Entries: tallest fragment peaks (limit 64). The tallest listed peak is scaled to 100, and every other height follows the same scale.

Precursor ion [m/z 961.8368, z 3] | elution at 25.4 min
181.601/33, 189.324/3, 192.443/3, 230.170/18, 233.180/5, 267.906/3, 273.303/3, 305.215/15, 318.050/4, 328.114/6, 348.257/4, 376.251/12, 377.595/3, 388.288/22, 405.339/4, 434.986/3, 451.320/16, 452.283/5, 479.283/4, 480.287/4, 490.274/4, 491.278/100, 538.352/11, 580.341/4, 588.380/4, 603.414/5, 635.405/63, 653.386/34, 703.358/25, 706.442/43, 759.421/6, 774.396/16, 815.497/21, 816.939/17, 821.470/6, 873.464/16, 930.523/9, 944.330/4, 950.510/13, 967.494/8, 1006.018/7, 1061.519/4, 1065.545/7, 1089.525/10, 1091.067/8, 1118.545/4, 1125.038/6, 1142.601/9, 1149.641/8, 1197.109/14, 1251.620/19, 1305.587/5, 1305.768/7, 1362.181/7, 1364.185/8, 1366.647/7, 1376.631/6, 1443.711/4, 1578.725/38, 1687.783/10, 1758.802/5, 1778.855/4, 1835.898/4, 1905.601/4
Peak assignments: {"305.22": "cleaved tag", "328.11": "int. DPD", "348.26": "a1", "376.25": "b1", "451.32": "y1", "491.28": "b2", "538.35": "y2", "603.41": "int. AVK(tmtpro)", "635.41": "y3", "653.39": "b7 2+", "703.36": "b4", "706.44": "y4", "759.42": "b9 2+", "774.40": "b5", "815.50": "int. PDAVK(tmtpro)", "816.94": "b10 2+", "821.47": "y5", "873.46": "b6", "950.51": "y6", "967.49": "b12 2+", "1006.02": "y12 2+", "1065.55": "y7", "1089.53": "b14 2+", "1091.07": "y14 2+", "1125.04": "b15 2+", "1197.11": "y16 2+", "1251.62": "y8", "1305.77": "b7", "1366.65": "y9", "1578.73": "y11"}
Shortlist:
1. (tmtpro)-ADPDAVK(tmtpro)PDDWDEDAPSK(tmtpro) 99%
Cleavages seen: 15 of 17 | Protein: Calnexin (Canx, P35564) | Residues: 295-312

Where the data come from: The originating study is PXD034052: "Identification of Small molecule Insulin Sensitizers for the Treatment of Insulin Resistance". Taxon: Mus musculus. Recorded for this sample: multiplex: pooled TMTpro-16plex channels of mixed experimental conditions. Digested with trypsin. Instrument = Orbitrap Eclipse; fragmentation = HCD.